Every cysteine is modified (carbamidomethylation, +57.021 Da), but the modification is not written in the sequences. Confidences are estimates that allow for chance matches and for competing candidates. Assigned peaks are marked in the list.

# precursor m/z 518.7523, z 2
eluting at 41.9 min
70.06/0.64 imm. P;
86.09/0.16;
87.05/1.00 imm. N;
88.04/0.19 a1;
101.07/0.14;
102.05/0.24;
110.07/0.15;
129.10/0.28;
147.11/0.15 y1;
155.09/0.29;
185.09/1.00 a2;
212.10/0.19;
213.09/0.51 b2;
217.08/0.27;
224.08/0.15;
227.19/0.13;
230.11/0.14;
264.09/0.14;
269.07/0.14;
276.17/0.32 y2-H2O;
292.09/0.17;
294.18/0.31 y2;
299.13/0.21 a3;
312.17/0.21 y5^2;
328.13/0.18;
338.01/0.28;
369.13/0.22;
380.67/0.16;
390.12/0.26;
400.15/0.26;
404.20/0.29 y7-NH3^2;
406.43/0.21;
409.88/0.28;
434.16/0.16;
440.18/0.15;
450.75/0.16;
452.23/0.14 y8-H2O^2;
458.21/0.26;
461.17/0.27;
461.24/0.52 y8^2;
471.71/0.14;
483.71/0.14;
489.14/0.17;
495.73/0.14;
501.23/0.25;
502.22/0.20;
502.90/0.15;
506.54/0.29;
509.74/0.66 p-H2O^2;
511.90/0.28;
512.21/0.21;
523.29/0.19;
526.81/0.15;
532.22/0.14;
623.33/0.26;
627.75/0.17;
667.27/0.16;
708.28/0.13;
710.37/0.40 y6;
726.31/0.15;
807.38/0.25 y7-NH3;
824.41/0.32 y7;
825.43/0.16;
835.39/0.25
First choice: DPNSTDLFK
Match probability: 99%
Alternatives: n/a
Chemical formula: C45H69N11O17
Mass error: +2.7 ppm
Intensity explained: 44%
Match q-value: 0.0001
Measured neutral mass: 1035.490 Da
Order not fixed by the main ion series: T5-L7

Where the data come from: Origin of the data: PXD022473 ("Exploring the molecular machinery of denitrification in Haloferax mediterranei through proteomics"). Organism(s): Haloferax mediterranei ATCC 33500. The study characterises the membrane proteome of the haloarchaeon Haloferax mediterranei grown anaerobically with nitrate (denitrifying conditions). Membranes were solubilised with Triton X-100 into micelles, which were enriched for denitrification enzymes by two anion-exchange chromatography steps, and the crude extract and eluates were analysed by LC-MS/MS. Sample details: strain: R-4 (ATCC 33500); material: membrane fraction (detergent micelles); genotype: wild type; treatment: anaerobic with 50 mM nitrate (denitrifying); time: 6 days anaerobic incubation; medium: 20% salt water with 0.5% yeast extract; extract: Triton X-100 solubilised membrane proteins; method: reversed-phase peptide LC, positive ESI QTOF, Auto MS/MS. The peptides result from digestion with trypsin. Method used for fragmentation: CID.